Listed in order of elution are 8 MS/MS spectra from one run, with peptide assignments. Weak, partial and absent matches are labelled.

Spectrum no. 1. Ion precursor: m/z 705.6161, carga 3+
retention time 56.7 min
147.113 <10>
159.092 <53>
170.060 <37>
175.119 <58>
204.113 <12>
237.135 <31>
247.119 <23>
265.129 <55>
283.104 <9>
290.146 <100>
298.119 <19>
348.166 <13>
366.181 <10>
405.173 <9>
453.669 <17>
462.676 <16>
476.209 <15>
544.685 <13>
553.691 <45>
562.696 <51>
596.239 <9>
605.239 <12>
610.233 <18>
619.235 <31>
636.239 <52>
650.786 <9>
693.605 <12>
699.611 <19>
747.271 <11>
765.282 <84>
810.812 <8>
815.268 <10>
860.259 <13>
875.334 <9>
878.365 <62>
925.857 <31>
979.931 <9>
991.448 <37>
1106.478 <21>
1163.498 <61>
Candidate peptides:
1. [Formyl]-VHTEC[Carbamidomethyl]C[Carbamidomethyl]HGDLLEC[Carbamidomethyl]ADDR, probability 0.90
Matched intensity: 77%
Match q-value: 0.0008
Residues whose order the peaks leave open: V1-H2
Ion assignments:
147.113 <10> ?
159.092 <53> ?
170.060 <37> ?
175.119 <58> y1
204.113 <12> ?
237.135 <31> a2
247.119 <23> b2-18
265.129 <55> b2
283.104 <9> ?
290.146 <100> y2
298.119 <19> ?
348.166 <13> b3-18
366.181 <10> ?
405.173 <9> y3
453.669 <17> ?
462.676 <16> ?
476.209 <15> y4
544.685 <13> ?
553.691 <45> b9-18^2
562.696 <51> b9^2
596.239 <9> ?
605.239 <12> ?
610.233 <18> b10-18^2
619.235 <31> b10^2
636.239 <52> y5
650.786 <9> y11^2
693.605 <12> ?
699.611 <19> p-18^3
747.271 <11> y6-18
765.282 <84> y6
810.812 <8> y13^2
815.268 <10> ?
860.259 <13> ?
875.334 <9> y14^2
878.365 <62> y7
925.857 <31> y15^2
979.931 <9> ?
991.448 <37> y8
1106.478 <21> y9
1163.498 <61> y10

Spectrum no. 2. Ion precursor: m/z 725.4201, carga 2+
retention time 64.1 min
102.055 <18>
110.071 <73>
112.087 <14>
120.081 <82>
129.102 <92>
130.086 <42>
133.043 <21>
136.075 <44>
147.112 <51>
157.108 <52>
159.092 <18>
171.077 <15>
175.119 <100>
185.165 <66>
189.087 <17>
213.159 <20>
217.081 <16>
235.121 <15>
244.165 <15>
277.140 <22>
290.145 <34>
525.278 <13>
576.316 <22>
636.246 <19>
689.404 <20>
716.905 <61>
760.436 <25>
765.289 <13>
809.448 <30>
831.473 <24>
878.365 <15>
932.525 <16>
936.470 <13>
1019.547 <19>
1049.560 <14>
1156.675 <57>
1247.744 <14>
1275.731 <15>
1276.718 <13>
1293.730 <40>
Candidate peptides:
1. RHPD[Dehydrated]YSVVLLLR, probability 0.30
2. RHPDYS[Dehydrated]VVLLLR, probability 0.05
3. something unlisted, probability 0.65
These differ only in where the modification sits.
Ion assignments (top candidate):
102.055 <18> ?
110.071 <73> immonium H
112.087 <14> immonium R-17
120.081 <82> ?
129.102 <92> ?
130.086 <42> ?
133.043 <21> ?
136.075 <44> immonium Y
147.112 <51> ?
157.108 <52> y1-18
159.092 <18> ?
171.077 <15> ?
175.119 <100> y1
185.165 <66> ?
189.087 <17> ?
213.159 <20> ?
217.081 <16> ?
235.121 <15> ?
244.165 <15> ?
277.140 <22> b2-17
290.145 <34> ?
525.278 <13> b9^2
576.316 <22> ?
636.246 <19> ?
689.404 <20> ?
716.905 <61> p-17^2
760.436 <25> ?
765.289 <13> ?
809.448 <30> ?
831.473 <24> ?
878.365 <15> ?
932.525 <16> ?
936.470 <13> b8
1019.547 <19> ?
1049.560 <14> b9
1156.675 <57> y10
1247.744 <14> ?
1275.731 <15> b11
1276.718 <13> y11-17
1293.730 <40> y11

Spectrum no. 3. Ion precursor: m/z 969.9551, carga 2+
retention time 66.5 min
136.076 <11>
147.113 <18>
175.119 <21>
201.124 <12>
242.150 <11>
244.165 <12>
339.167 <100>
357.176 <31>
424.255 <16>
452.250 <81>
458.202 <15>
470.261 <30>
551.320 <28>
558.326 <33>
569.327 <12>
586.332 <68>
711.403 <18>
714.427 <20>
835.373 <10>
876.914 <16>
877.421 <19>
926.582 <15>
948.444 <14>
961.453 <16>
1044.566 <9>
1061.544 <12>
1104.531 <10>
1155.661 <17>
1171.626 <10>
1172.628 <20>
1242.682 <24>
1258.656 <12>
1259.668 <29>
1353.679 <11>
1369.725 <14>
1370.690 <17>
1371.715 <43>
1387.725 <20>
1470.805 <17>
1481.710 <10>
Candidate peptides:
1. ADRDQYELLC[Carbamidomethyl]LD[Carbamidomethyl]NTR, probability 0.35
2. something unlisted, probability 0.65
Ion assignments:
136.076 <11> immonium Y
147.113 <18> ?
175.119 <21> y1
201.124 <12> ?
242.150 <11> ?
244.165 <12> ?
339.167 <100> ?
357.176 <31> ?
424.255 <16> ?
452.250 <81> ?
458.202 <15> b4
470.261 <30> ?
551.320 <28> ?
558.326 <33> ?
569.327 <12> ?
586.332 <68> ?
711.403 <18> ?
714.427 <20> ?
835.373 <10> y6
876.914 <16> y13^2
877.421 <19> y13^2 iso1
926.582 <15> ?
948.444 <14> ?
961.453 <16> ?
1044.566 <9> ?
1061.544 <12> y8
1104.531 <10> b9
1155.661 <17> ?
1171.626 <10> ?
1172.628 <20> ?
1242.682 <24> ?
1258.656 <12> ?
1259.668 <29> ?
1353.679 <11> ?
1369.725 <14> ?
1370.690 <17> ?
1371.715 <43> ?
1387.725 <20> ?
1470.805 <17> ?
1481.710 <10> y11

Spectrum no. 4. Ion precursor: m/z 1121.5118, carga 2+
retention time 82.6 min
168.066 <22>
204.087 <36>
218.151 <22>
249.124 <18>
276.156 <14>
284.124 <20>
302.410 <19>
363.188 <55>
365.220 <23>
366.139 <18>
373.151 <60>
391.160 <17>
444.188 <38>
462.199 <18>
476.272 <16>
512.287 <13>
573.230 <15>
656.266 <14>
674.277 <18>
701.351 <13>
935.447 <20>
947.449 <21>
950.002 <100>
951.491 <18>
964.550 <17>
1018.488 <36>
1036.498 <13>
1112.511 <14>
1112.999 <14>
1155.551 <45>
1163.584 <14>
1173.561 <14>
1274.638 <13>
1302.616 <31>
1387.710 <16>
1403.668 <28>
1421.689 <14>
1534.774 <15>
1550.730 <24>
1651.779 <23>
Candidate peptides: unassigned

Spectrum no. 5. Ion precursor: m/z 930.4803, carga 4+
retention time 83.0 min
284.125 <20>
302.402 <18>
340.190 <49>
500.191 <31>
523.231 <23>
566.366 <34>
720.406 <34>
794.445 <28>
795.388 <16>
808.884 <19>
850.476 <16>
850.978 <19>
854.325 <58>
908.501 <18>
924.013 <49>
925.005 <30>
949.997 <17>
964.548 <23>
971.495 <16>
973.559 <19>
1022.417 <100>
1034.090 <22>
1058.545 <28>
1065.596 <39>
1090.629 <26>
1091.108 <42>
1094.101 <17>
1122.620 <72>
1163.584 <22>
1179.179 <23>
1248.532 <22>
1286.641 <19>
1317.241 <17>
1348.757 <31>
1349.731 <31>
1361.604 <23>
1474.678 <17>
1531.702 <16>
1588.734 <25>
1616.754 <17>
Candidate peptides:
1. THTC[Carbamidomethyl]PPC[Carbamidomethyl]PAPELLGGPSVFLFPPKPK[Carboxymethyl]DTLMISR, probability 0.20
2. THTC[Carbamidomethyl]PPC[Carbamidomethyl]PAPELLGGPSVFLFPPK[Carboxymethyl]PKDTLMISR, probability 0.15
3. something unlisted, probability 0.65
These differ only in where the modification sits.
Ion assignments (top candidate):
284.125 <20> ?
302.402 <18> ?
340.190 <49> ?
500.191 <31> b4
523.231 <23> int(PPC[Carbamidomethyl]PA)
566.366 <34> ?
720.406 <34> y6
794.445 <28> y13^2
795.388 <16> ?
808.884 <19> ?
850.476 <16> ?
850.978 <19> y14^2
854.325 <58> b7
908.501 <18> ?
924.013 <49> ?
925.005 <30> ?
949.997 <17> ?
964.548 <23> ?
971.495 <16> ?
973.559 <19> ?
1022.417 <100> b9
1034.090 <22> ?
1058.545 <28> ?
1065.596 <39> ?
1090.629 <26> ?
1091.108 <42> ?
1094.101 <17> ?
1122.620 <72> ?
1163.584 <22> ?
1179.179 <23> ?
1248.532 <22> b11
1286.641 <19> ?
1317.241 <17> ?
1348.757 <31> ?
1349.731 <31> ?
1361.604 <23> b12
1474.678 <17> b13
1531.702 <16> b14
1588.734 <25> b15
1616.754 <17> ?

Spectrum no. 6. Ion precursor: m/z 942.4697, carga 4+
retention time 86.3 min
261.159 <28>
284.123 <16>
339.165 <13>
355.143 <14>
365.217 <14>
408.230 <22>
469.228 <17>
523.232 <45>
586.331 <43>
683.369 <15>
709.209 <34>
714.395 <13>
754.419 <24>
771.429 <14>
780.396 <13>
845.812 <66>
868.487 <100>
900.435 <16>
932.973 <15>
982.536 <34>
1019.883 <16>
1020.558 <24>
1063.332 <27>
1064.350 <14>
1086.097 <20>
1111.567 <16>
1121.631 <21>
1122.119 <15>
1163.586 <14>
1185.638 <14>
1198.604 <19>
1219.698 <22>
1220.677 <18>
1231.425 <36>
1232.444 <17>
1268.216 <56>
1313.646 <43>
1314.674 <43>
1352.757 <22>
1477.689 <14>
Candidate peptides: none found

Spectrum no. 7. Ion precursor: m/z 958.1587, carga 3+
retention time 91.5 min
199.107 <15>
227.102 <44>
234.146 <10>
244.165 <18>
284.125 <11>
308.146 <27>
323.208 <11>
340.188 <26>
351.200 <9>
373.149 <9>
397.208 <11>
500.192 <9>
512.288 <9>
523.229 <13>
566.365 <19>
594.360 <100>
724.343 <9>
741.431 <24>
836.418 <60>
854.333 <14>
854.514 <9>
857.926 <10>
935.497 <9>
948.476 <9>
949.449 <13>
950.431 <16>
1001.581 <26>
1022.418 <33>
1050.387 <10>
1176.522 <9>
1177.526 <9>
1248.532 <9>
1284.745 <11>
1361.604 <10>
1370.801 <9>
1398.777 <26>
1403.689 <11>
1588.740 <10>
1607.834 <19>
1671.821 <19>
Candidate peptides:
1. THTC[Carbamidomethyl]PPC[Carbamidomethyl]PAPELLGGPSVFLFPPK[Formyl]PK, probability 0.40
2. something unlisted, probability 0.60
Ion assignments:
199.107 <15> int(PE-28)
227.102 <44> int(PE)
234.146 <10> ?
244.165 <18> y2
284.125 <11> ?
308.146 <27> ?
323.208 <11> ?
340.188 <26> int(PEL)
351.200 <9> int(PPK[Formyl])
373.149 <9> ?
397.208 <11> ?
500.192 <9> b4
512.288 <9> ?
523.229 <13> ?
566.365 <19> ?
594.360 <100> y5
724.343 <9> ?
741.431 <24> y6
836.418 <60> ?
854.333 <14> b7
854.514 <9> y7
857.926 <10> ?
935.497 <9> ?
948.476 <9> ?
949.449 <13> ?
950.431 <16> ?
1001.581 <26> y8
1022.418 <33> b9
1050.387 <10> ?
1176.522 <9> ?
1177.526 <9> ?
1248.532 <9> ?
1284.745 <11> y11
1361.604 <10> b12
1370.801 <9> ?
1398.777 <26> y13
1403.689 <11> ?
1588.740 <10> b15
1607.834 <19> ?
1671.821 <19> ?

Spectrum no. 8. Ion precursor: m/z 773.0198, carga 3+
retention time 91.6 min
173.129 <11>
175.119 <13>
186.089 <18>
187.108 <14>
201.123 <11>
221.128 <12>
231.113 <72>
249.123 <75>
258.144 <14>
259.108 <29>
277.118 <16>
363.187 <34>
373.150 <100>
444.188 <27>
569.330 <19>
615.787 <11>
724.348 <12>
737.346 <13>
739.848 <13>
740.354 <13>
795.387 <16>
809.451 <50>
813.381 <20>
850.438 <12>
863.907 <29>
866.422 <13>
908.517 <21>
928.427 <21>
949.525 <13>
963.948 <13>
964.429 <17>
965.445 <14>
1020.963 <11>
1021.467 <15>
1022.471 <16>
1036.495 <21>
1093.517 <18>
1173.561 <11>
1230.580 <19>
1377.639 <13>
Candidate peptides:
1. EFNAETFTFH[Carbamidomethyl]ADIC[Carbamidomethyl]TLSEK, probability 0.45
2. EFNAETFTFHAD[Carbamidomethyl]IC[Carbamidomethyl]TLSEK, probability 0.30
3. something unlisted, probability 0.25
These differ only in where the modification sits.
Ion assignments (top candidate):
173.129 <11> int(LS-28)
175.119 <13> ?
186.089 <18> ?
187.108 <14> ?
201.123 <11> int(LS)
221.128 <12> ?
231.113 <72> ?
249.123 <75> a2
258.144 <14> y2-18
259.108 <29> b2-18
277.118 <16> b2
363.187 <34> y3
373.150 <100> b3-18
444.188 <27> b4-18
569.330 <19> ?
615.787 <11> y10^2
724.348 <12> ?
737.346 <13> y6
739.848 <13> y12^2
740.354 <13> y12^2 iso1
795.387 <16> ?
809.451 <50> ?
813.381 <20> y13^2
850.438 <12> y7
863.907 <29> y14^2
866.422 <13> ?
908.517 <21> ?
928.427 <21> y15^2
949.525 <13> ?
963.948 <13> y16^2
964.429 <17> ?
965.445 <14> y8
1020.963 <11> y17^2
1021.467 <15> y17^2 iso1
1022.471 <16> ?
1036.495 <21> y9
1093.517 <18> ?
1173.561 <11> ?
1230.580 <19> y10
1377.639 <13> y11

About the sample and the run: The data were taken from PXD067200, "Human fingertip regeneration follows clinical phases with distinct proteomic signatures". The specimen is from Homo sapiens. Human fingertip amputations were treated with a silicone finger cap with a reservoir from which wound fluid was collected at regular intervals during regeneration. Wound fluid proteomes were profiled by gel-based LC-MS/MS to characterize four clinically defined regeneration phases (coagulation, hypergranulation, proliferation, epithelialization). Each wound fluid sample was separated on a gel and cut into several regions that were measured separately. The sample: material: wound fluid; clinical group: fingertip amputation wound; treatment: silicone finger cap. Digestion protease: trypsin. Recorded on Q Exactive HF.